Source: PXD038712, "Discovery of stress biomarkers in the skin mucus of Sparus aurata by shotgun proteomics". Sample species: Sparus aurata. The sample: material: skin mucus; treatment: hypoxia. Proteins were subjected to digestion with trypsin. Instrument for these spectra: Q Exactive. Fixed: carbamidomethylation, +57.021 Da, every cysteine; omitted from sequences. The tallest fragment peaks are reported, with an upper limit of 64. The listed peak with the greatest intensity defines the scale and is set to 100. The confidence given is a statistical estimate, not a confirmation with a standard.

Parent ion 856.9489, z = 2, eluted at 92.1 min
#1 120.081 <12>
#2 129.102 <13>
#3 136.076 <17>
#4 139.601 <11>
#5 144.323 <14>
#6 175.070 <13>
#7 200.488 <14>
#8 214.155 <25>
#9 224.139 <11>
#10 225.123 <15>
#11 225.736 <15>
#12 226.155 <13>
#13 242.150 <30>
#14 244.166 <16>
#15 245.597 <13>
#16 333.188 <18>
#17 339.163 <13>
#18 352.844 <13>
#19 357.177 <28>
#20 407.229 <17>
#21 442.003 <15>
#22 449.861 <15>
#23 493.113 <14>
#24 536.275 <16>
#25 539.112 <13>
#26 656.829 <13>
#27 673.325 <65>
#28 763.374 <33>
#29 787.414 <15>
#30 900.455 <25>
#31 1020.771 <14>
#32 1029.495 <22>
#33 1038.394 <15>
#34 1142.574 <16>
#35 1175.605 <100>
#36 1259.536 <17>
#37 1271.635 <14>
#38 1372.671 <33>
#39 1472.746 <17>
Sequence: QLVTELENLPQDASR, fairly high
PTMs: none | Molecular formula: C72H121N21O27 | Theoretical neutral mass: 1711.8741 Da | Error: +5.4 ppm | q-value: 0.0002 | Source protein: Coiled-coil domain-containing protein 22 (CCDC22, A0A671VSZ0) | Residues: 489-503 | Species: Sparus aurata | Observed mass: 1711.883 Da
What each peak is:
#1 120.081 <12> [n/a]
#2 129.102 <13> [n/a]
#3 136.076 <17> [n/a]
#4 139.601 <11> [n/a]
#5 144.323 <14> [n/a]
#6 175.070 <13> [n/a]
#7 200.488 <14> [n/a]
#8 214.155 <25> [a2]
#9 224.139 <11> [b2-H2O]
#10 225.123 <15> [b2-NH3]
#11 225.736 <15> [n/a]
#12 226.155 <13> [n/a]
#13 242.150 <30> [b2]
#14 244.166 <16> [n/a]
#15 245.597 <13> [n/a]
#16 333.188 <18> [y3]
#17 339.163 <13> [int LEN-H2O]
#18 352.844 <13> [n/a]
#19 357.177 <28> [int LEN]
#20 407.229 <17> [n/a]
#21 442.003 <15> [n/a]
#22 449.861 <15> [n/a]
#23 493.113 <14> [n/a]
#24 536.275 <16> [n/a]
#25 539.112 <13> [n/a]
#26 656.829 <13> [n/a]
#27 673.325 <65> [y6]
#28 763.374 <33> [n/a]
#29 787.414 <15> [n/a]
#30 900.455 <25> [y8]
#31 1020.771 <14> [n/a]
#32 1029.495 <22> [y9]
#33 1038.394 <15> [n/a]
#34 1142.574 <16> [y10]
#35 1175.605 <100> [n/a]
#36 1259.536 <17> [n/a]
#37 1271.635 <14> [n/a]
#38 1372.671 <33> [y12]
#39 1472.746 <17> [n/a]